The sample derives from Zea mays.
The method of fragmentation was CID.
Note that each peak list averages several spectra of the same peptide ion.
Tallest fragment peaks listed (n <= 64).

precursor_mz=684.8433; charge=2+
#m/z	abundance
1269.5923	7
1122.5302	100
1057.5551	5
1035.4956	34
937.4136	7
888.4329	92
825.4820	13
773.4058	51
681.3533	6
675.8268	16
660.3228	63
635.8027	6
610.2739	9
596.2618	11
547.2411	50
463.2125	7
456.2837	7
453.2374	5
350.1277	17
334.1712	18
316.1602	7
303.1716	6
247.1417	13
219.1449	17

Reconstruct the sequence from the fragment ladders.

Charge 2+ and m/z 684.8433 put the neutral mass of the precursor at 1367.672 Da.

y ladder as read from the C-terminus, with water plus a proton (19.018) as the base:
y2 303.1716: +284.1538 = possibly Q + R (order not shown)
y4 547.2411: +244.0695 = possibly D + E, or M(+15.99) + P (order not shown)
y5 660.3228: +113.0817 = L/I
y6 773.4058: +113.0830 = L/I
y7 888.4329: +115.0271 = D
y8 1035.4956: +147.0627 = F
y9 1122.5302: +87.0346 = S
y10 1269.5923: +147.0621 = F
Step from the last y ion to MH+: 99.09 = V

The b series is read from the N-terminus and starts from a proton (1.007):
b2 247.1417: +246.1344 = possibly F + V (order not shown)
b3 334.1712: +87.0295 = S
b5 596.2618: +262.0906 = possibly D + F, or M + M (order not shown)

Result: VFSFDLL[244.0695][284.1538], incomplete where a mass is shown. I and L are not distinguished.

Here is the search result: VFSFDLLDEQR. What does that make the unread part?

Gap 244.0695 -> DE (244.070)
Gap 284.1538 -> QR (284.160)
Peptide mass: 1367.672 Da (calculated).

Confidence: 0.99
Ion assignments:
303.17,y2
547.24,y4
660.32,y5
773.41,y6
888.43,y7
1035.50,y8
1122.53,y9
1269.59,y10
247.14,b2
334.17,b3
596.26,b5
316.16,b3-18
219.14,a2
675.83,prec-18^2
350.13,int. SFD
463.21,int. SFDL